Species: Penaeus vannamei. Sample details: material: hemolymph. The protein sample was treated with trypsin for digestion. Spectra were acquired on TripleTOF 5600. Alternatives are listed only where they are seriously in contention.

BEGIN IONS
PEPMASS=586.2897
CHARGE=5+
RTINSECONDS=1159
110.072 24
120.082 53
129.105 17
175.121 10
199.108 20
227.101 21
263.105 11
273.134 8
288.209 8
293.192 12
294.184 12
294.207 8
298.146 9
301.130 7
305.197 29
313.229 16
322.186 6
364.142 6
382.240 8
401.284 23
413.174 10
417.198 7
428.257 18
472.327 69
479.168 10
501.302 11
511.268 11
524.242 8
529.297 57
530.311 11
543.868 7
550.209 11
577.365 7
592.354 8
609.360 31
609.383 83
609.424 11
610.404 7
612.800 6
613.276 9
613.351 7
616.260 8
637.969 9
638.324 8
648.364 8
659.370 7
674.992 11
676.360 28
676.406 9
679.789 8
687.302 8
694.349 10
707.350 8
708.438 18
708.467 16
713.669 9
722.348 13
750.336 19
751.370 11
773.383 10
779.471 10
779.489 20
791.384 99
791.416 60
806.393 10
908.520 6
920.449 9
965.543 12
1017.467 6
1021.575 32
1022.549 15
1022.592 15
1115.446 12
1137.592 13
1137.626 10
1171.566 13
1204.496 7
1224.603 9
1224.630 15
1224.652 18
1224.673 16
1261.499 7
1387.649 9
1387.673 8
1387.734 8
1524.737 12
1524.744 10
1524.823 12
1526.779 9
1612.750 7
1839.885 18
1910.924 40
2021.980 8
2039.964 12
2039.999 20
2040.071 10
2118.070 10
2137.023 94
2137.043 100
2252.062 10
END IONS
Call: KIADTFDPEADLSHYSDGGEAVHALIR (confident)
Mods: none
Formula: C128H195N35O44
Calculated mass: 2926.4097 Da
Precursor mass error: +0.8 ppm
Intensity explained: 55%
Cleavages seen: 22 of 26
Measured neutral mass: 2926.412 Da
Order not shown by the fragments: K1-A3, D11-L12
Peak annotations: 175.12 = y1; 401.28 = y3; 472.33 = y4; 609.38 = y5; 305.20 = y5++; 708.44 = y6; 779.49 = y7; 908.52 = y8; 965.54 = y9; 1022.59 = y10; 1137.59 = y11; 1224.63 = y12; 1387.67 = y13; 694.35 = y13++; 1524.74 = y14; 806.39 = y15++; 1839.89 = y17; 920.45 = y17++; 1910.92 = y18; 2039.96 = y19; 2137.02 = y20; 2252.06 = y21; 751.37 = y21+++; 313.23 = b3; 428.26 = b4; 529.30 = b5; 676.36 = b6; 791.38 = b7; 592.35 = y5-NH3; 2021.98 = y19-H2O; 773.38 = b7-H2O; 501.30 = a5; 199.11 = int PE-CO; 227.10 = int PE; 273.13 = int HY-CO; 301.13 = int HY; 322.19 = int HAL; 613.28 = int PEADLS; 110.07 = Imm-H; 120.08 = Imm-F